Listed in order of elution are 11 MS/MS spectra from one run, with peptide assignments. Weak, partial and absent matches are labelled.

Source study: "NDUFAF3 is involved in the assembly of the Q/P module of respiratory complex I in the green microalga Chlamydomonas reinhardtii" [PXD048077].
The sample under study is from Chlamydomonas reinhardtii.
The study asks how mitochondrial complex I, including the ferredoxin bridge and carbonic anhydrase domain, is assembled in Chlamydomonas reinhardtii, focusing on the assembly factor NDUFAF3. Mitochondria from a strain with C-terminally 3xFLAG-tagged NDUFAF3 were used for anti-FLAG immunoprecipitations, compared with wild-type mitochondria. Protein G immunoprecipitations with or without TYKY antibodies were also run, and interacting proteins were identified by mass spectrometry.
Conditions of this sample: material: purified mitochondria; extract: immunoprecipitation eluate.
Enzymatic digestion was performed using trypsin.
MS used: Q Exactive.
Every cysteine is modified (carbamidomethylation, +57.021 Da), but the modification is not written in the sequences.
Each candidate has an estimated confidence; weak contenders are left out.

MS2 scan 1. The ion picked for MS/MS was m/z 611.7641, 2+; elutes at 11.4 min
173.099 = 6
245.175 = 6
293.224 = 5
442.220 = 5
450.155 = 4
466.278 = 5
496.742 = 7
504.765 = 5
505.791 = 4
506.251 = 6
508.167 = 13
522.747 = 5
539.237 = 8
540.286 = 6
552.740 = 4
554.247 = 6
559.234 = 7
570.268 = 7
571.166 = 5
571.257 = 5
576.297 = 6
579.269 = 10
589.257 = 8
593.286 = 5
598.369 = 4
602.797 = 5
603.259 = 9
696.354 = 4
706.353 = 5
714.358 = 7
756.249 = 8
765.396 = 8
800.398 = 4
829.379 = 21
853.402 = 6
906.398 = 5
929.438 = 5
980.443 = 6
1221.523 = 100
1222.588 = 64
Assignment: NDYDTM[Oxidation]YKR with an M+1 precursor
Estimated confidence: 98%
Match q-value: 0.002 | From protein: Acetyl-coenzyme A synthetase (CHLRE_07g353450v5, A8JFR9) | Observed mass: 1221.514 Da (M+1 peak) | Residues the ladder does not order: D2-Y3, T5-M6, Y7-R9
Ions assigned:
y3 466.278
b4 508.167
y8++ 554.247
y5-H2O 696.354
y5 714.358
b6 756.249
y6 829.379
precursor 1221.523

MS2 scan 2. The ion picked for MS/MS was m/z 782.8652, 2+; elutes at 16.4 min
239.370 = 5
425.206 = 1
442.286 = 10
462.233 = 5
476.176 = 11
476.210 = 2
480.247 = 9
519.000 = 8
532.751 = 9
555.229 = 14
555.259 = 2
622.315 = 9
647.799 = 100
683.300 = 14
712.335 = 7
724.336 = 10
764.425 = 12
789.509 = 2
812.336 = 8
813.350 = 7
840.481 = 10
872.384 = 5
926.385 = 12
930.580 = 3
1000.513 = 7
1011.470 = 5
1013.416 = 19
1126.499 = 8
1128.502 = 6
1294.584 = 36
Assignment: AAQPALSNEEEYSR
Estimated confidence: 99%
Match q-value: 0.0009 | From protein: Serine hydroxymethyltransferase (shmt, Q8W4V3) | Observed mass: 1563.716 Da | Residues the ladder does not order: A1-Q3, P4-A5, E11-R14
Ions assigned:
b7-NH3 622.315
y11++ 647.799
y5 683.300
y6 812.336
y7 926.385
b10 1011.470
y8 1013.416
y9 1126.499
y11 1294.584

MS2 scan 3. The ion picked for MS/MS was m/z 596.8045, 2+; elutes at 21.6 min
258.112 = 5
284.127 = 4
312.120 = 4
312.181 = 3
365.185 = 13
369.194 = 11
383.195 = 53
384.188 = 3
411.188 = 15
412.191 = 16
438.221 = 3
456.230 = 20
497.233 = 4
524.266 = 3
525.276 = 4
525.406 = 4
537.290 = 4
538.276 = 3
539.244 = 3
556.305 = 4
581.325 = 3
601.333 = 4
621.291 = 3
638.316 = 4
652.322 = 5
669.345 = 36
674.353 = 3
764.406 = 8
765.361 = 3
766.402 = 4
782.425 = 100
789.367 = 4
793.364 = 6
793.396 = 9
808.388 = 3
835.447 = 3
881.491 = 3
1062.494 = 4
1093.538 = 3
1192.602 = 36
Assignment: VD[Dehydrated]DVINVSGHR
Estimated confidence: 40%
Alternatives: VDD[Dehydrated]VINVSGHR [40%]
Observed mass: 1191.594 Da
Ions assigned (top candidate):
a3 284.127
b3 312.120
y2 312.181
y3 369.194
a4 383.195
b4 411.188
y4-H2O 438.221
y4 456.230
b5 524.266
y5-H2O 537.290
y5-NH3 538.276
b6-NH3 621.291
b6 638.316
y6-NH3 652.322
y6 669.345
y7-H2O 764.406
y7 782.425
y8 881.491
y10 1093.538
precursor 1192.602

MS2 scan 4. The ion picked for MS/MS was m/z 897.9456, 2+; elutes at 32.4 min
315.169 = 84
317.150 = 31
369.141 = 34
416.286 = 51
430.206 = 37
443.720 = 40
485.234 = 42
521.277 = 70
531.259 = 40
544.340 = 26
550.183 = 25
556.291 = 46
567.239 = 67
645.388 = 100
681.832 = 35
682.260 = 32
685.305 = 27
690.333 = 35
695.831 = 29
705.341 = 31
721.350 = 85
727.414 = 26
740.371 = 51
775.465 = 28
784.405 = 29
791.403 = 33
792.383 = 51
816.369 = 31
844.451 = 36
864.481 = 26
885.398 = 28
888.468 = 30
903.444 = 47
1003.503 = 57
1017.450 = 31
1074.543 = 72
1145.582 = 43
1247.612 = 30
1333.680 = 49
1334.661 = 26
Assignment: SQVFSTAADN[Deamidated]QTQVGIK
Estimated confidence: 55%
Alternatives: SQVFSTAADNQ[Deamidated]TQVGIK [40%]
From protein: Uncharacterized protein (CHLRE_09g393200v5, A0A2K3DDD4) | Observed mass: 1793.877 Da
Ions assigned (top candidate):
b3 315.169
y4 416.286
b5-H2O 531.259
y5 544.340
y6 645.388
b7 721.350
b8 792.383
y8 888.468
y9 1003.503
y10 1074.543
y11 1145.582
y13 1333.680

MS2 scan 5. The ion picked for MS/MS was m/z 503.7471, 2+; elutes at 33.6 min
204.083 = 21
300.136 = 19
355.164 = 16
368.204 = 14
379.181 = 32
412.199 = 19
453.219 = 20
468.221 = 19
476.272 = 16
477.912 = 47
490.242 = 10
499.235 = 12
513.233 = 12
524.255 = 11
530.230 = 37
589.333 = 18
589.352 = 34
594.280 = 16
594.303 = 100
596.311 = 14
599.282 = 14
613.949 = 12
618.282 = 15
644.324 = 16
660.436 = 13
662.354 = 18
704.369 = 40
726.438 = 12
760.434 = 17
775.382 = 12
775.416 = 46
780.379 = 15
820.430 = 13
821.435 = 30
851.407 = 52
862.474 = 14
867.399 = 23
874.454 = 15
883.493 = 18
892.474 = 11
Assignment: ACADLMGLR
Estimated confidence: 90%
Observed mass: 1005.480 Da | Residues the ladder does not order: M6-R9
Ions assigned:
a2 204.083
y8++ 468.221
y4 476.272
y5 589.352
y6 704.369
y7 775.416

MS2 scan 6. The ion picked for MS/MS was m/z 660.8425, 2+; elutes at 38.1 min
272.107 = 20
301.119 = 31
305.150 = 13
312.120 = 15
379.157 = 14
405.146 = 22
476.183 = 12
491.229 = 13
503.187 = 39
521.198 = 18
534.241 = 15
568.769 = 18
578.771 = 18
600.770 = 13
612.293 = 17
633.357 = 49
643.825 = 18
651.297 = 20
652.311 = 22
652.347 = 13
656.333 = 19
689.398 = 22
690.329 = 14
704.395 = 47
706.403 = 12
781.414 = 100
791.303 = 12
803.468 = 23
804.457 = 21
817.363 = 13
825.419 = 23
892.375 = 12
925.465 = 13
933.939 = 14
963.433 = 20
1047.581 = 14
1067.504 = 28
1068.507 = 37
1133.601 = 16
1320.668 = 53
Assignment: SDAMIVAGTLTNK
Estimated confidence: 90%
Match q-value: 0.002 | From protein: NADH:ubiquinone oxidoreductase subunit 10 (CHLRE_12g492300v5, Q6V9B0) | Observed mass: 1319.670 Da | Residues the ladder does not order: S1-A3, G8-K13
Ions assigned:
b4 405.146
y6 633.357
y7 704.395
y8 803.468
y10 1047.581

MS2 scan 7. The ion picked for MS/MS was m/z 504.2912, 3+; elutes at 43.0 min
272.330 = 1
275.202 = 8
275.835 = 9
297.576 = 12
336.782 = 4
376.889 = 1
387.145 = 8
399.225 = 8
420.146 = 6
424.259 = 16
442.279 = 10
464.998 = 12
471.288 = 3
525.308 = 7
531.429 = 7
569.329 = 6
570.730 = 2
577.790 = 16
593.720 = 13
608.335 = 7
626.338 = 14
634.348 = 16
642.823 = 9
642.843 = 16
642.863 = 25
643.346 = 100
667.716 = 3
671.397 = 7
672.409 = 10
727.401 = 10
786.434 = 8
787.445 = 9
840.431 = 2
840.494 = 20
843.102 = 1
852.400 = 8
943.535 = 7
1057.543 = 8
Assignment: LLLNN[Deamidated]GVDPADLKK
Estimated confidence: 70%
Observed mass: 1509.852 Da
Ions assigned:
y2 275.202
b5 569.329
y11-NH3++ 577.790
b6-H2O 608.335
b6 626.338
y12++ 642.843
y6 671.397
y7 786.434
b8 840.431
y10 1057.543

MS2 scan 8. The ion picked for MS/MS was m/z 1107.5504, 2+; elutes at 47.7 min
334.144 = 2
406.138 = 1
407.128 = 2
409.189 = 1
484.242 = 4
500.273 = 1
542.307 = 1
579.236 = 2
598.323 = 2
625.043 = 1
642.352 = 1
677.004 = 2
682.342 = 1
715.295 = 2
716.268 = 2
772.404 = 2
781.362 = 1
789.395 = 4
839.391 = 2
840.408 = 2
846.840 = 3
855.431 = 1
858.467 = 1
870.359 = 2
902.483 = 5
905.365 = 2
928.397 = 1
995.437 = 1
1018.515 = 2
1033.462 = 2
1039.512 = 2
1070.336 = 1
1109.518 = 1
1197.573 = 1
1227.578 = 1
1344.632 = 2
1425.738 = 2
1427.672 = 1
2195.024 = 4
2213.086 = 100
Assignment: SKELTTEIDNNIEQ[Deamidated]ISSYK with an M+1 precursor
Estimated confidence: 25%
Alternatives: SKELTTEIDN[Deamidated]NIEQISSYK with an M+1 precursor [20%]
Observed mass: 2213.086 Da (M+1 peak)
Ions assigned (top candidate):
y4 484.242
b6-H2O 642.352
b7 789.395
b8 902.483
b11-H2O 1227.578
precursor 2213.086

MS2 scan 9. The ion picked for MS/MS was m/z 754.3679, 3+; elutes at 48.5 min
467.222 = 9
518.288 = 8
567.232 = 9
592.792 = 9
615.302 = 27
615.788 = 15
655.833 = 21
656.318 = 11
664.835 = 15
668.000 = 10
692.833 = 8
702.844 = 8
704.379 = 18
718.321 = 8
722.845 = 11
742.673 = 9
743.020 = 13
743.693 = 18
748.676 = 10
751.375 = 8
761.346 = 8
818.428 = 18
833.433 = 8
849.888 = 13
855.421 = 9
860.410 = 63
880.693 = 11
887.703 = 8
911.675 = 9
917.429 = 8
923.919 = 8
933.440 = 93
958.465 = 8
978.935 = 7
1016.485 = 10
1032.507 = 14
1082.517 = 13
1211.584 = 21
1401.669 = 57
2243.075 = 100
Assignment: AGDYKPEVPGNTVDNWTELR
Estimated confidence: 90%
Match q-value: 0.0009 | From protein: Uncharacterized protein (CHLRE_16g683150v5, A8IS53) | Observed mass: 2260.082 Da | Residues the ladder does not order: A1-E7, P9-T12, T17-R20
Ions assigned:
y7++ 467.222
y4 518.288
b12++ 615.302
y10-NH3++ 615.788
b13-H2O++ 655.833
b13-NH3++ 656.318
b13++ 664.835
y12-NH3++ 692.833
y5 704.379
precursor-NH3+++ 748.676
b7 761.346
y6 818.428
y15-NH3++ 855.421
b8 860.410
y7 933.440
b18-NH3++ 978.935
y8 1032.507
b12-H2O 1211.584
y12 1401.669

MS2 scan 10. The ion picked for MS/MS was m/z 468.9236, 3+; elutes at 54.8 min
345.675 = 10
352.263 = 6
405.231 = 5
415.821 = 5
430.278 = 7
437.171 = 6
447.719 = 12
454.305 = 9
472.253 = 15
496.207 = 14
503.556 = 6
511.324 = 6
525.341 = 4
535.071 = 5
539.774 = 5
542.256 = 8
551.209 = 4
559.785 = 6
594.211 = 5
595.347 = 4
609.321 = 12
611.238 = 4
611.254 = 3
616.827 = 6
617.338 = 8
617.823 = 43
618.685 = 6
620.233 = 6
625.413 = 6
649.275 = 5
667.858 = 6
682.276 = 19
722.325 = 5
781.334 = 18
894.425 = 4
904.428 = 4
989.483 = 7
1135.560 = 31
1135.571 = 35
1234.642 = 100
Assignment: AVVGALLVADPEAR and an aluminium ion in place of three protons (+23.958 Da), position not fixed by the fragments
Estimated confidence: 90%
From protein: NADH dehydrogenase [ubiquinone] 1 alpha subcomplex assembly factor 3 (CHLRE_12g496800v5, A0A2K3D3H9) | Observed mass: 1403.749 Da
Ions assigned:
y8++ 447.719
y4 472.253
b6 511.324
y10++ 539.774
y5-NH3 594.211
y5 611.238
y12++ 617.823
y6 682.276
y7 781.334
y8 894.425
y11 1135.571
y12 1234.642

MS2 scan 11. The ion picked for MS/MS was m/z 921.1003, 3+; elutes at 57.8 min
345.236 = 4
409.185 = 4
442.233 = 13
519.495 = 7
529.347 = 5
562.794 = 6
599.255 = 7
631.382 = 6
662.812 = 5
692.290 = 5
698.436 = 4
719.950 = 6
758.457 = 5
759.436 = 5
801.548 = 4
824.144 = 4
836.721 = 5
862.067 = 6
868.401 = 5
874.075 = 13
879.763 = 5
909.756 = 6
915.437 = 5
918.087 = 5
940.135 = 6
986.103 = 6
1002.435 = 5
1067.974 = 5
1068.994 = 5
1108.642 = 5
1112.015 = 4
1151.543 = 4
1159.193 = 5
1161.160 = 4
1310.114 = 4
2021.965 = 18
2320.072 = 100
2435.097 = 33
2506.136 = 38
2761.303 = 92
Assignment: AALADPSNSVHQ[Deamidated]MWEYDSQTALVAR
Estimated confidence: 30%
Alternatives: AALADPSN[Deamidated]SVHQMWEYDSQTALVAR [25%]; AALADPSNSVHQMWEYDSQ[Deamidated]TALVAR [15%]
Observed mass: 2760.279 Da
Ions assigned (top candidate):
b5 442.233
y5 529.347
y7 758.457
precursor-NH3+++ 915.437
b18++ 1002.435
y19++ 1112.015
y20-H2O++ 1151.543
y23++ 1310.114
y20 2320.072
y21 2435.097
y22 2506.136
precursor 2761.303